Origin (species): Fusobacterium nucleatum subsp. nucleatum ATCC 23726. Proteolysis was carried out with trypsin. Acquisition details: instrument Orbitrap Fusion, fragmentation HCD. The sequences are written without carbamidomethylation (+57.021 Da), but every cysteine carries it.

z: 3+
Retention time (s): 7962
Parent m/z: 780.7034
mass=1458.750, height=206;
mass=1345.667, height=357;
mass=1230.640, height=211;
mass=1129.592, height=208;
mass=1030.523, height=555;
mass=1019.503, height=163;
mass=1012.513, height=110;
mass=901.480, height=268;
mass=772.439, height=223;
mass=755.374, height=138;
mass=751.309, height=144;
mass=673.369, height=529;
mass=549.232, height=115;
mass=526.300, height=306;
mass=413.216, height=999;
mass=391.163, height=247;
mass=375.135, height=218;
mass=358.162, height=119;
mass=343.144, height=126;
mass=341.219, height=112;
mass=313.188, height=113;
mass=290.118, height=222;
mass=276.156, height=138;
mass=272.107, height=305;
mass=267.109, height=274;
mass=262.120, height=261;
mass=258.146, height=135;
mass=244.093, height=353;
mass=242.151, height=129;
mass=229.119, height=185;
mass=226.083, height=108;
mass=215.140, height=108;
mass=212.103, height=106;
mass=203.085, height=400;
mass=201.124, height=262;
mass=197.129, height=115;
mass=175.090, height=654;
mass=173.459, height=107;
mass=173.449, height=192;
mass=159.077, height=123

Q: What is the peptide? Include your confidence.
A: MASAFNEMLDTVEEVFIHEK (99%)

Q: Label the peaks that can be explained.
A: 276.156 = y2, 413.216 = y3, 526.300 = y4, 673.369 = y5, 772.439 = y6, 901.480 = y7, 1030.523 = y8, 1129.592 = y9, 1230.640 = y10, 1345.667 = y11, 1458.750 = y12, 203.085 = b2, 290.118 = b3, 751.309 = b7, 258.146 = y2-H2O, 1012.513 = y8-H2O, 272.107 = b3-H2O, 343.144 = b4-H2O, 175.090 = a2, 262.120 = a3, 159.077 = int AS, 201.124 = int TV, 226.083 = int NE-H2O, 229.119 = int LD, 244.093 = int NE, 267.109 = int HE, 358.162 = int VEE, 375.135 = int NEM, 391.163 = int FNE

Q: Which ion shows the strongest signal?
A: m/z 413.216 = y3; the last 3 residues (HEK), charge 1+.

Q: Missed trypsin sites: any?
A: No, none.